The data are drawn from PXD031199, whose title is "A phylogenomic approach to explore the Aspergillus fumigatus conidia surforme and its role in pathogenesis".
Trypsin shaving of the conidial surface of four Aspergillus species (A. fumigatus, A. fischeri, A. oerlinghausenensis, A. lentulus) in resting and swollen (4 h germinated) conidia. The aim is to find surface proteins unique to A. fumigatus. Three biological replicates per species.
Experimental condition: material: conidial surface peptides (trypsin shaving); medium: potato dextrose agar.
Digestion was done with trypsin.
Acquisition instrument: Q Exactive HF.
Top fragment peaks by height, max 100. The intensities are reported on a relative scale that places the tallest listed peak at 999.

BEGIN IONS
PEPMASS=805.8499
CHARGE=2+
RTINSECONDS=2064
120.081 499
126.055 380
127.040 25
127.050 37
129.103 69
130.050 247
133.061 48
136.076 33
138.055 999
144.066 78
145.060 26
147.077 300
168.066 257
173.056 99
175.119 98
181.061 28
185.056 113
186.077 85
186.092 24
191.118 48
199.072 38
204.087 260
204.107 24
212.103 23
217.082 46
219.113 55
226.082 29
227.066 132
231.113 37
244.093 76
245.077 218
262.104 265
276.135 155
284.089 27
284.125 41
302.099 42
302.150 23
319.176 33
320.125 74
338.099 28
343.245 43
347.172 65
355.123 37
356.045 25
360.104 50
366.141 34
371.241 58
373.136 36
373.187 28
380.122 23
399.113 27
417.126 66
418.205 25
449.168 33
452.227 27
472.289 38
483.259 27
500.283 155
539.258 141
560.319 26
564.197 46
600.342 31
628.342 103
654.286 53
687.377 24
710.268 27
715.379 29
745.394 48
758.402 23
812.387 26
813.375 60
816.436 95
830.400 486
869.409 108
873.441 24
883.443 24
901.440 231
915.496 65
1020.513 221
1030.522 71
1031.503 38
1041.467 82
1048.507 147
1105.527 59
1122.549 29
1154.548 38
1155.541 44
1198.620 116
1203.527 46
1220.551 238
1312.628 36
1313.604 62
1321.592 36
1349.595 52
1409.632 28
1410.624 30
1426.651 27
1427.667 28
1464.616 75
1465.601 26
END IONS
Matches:
1. RTIEQSDAFGDEDQ - confident, 99%
Formula: C65H99N19O29 | Precursor error: -0.2 ppm | Explained intensity: 47% | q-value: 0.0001 | Measured neutral mass: 1609.685 Da
Ion assignments:
- 120.081: imm(F)
- 130.050: y1-17
- 147.077: y1
- 244.093: y2-18
- 245.077: y2-17
- 262.104: y2
- 276.135: AFG internal
- 284.089: GDE-18 internal
- 302.099: GDE internal
- 320.125: FGD internal
- 343.245: a3
- 360.104: DED internal
- 371.241: b3
- 373.136: y3-18
- 417.126: GDED internal
- 449.168: FGDE internal
- 472.289: a4
- 483.259: b4-17
- 500.283: b4
- 628.342: b5
- 687.377: a6
- 710.268: y6
- 715.379: b6
- 812.387: b7-18
- 813.375: b7-17
- 830.400: b7
- 873.441: a8
- 901.440: b8
- 1020.513: a9
- 1048.507: b9
- 1105.527: b10
- 1203.527: b11-17
- 1220.551: b11
- 1349.595: b12
- 1464.616: b13